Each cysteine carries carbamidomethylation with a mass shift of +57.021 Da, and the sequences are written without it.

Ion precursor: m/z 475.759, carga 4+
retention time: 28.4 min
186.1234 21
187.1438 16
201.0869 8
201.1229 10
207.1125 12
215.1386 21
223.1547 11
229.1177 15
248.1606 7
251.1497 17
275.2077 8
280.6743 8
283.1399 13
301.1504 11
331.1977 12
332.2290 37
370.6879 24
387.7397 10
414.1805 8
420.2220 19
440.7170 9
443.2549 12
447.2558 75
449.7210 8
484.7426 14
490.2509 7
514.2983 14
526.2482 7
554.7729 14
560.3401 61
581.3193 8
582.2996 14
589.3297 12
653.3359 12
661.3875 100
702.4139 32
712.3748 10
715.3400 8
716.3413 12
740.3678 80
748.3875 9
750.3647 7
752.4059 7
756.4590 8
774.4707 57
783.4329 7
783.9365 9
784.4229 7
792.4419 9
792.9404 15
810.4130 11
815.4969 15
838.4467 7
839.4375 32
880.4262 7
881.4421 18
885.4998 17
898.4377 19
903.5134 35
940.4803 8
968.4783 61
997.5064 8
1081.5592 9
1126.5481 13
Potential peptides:
#1 SASAQRPAEVELTIDGKK	confident
Mods: none; Calculated monoisotopic mass: 1899.0062 Da; Matched intensity: 57%; Bonds covered: 10 of 17; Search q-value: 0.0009; Protein's organism: Chaetomium thermophilum; Measured neutral mass: 1899.007 Da; Peptide ends: one end was not made by the enzyme
Fragment assignments:
186.1234 21 <internal GK>
187.1438 16 <internal LT-28>
201.0869 8 <internal AE>
201.1229 10 <internal EV-28>
207.1125 12 <unknown>
215.1386 21 <internal LT>
223.1547 11 <unknown>
229.1177 15 <internal EV>
248.1606 7 <unknown>
251.1497 17 <unknown>
275.2077 8 <y_2>
280.6743 8 <y_5^2>
283.1399 13 <unknown>
301.1504 11 <internal DGK>
331.1977 12 <y_6^2>
332.2290 37 <y_3>
370.6879 24 <unknown>
387.7397 10 <y_7^2>
414.1805 8 <unknown>
420.2220 19 <unknown>
440.7170 9 <b_9-18^2>
443.2549 12 <y_8-18^2>
447.2558 75 <y_4>
449.7210 8 <b_9^2>
484.7426 14 <unknown>
490.2509 7 <b_10-18^2>
514.2983 14 <unknown>
526.2482 7 <internal PAEVE>
554.7729 14 <b_11-18^2>
560.3401 61 <y_5>
581.3193 8 <y_16^3>
582.2996 14 <unknown>
589.3297 12 <unknown>
653.3359 12 <unknown>
661.3875 100 <y_6>
702.4139 32 <unknown>
712.3748 10 <unknown>
715.3400 8 <unknown>
716.3413 12 <unknown>
740.3678 80 <unknown>
748.3875 9 <unknown>
750.3647 7 <unknown>
752.4059 7 <unknown>
756.4590 8 <y_7-18>
774.4707 57 <y_7>
783.4329 7 <y_14-18^2>
783.9365 9 <y_14-18^2 iso1>
784.4229 7 <unknown>
792.4419 9 <y_14^2>
792.9404 15 <y_14^2 iso1>
810.4130 11 <unknown>
815.4969 15 <unknown>
838.4467 7 <unknown>
839.4375 32 <unknown>
880.4262 7 <b_9-18>
881.4421 18 <unknown>
885.4998 17 <y_8-18>
898.4377 19 <b_9>
903.5134 35 <y_8>
940.4803 8 <unknown>
968.4783 61 <unknown>
997.5064 8 <b_10>
1081.5592 9 <unknown>
1126.5481 13 <b_11>

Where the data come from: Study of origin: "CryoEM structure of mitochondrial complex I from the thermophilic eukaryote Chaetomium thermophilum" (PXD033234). The specimen is from Thermochaetoides thermophila. Sample conditions: material: purified mitochondrial complex I. The enzyme used for digestion was trypsin. Spectra were acquired by HCD fragmentation; the instrument was Orbitrap Fusion Lumos.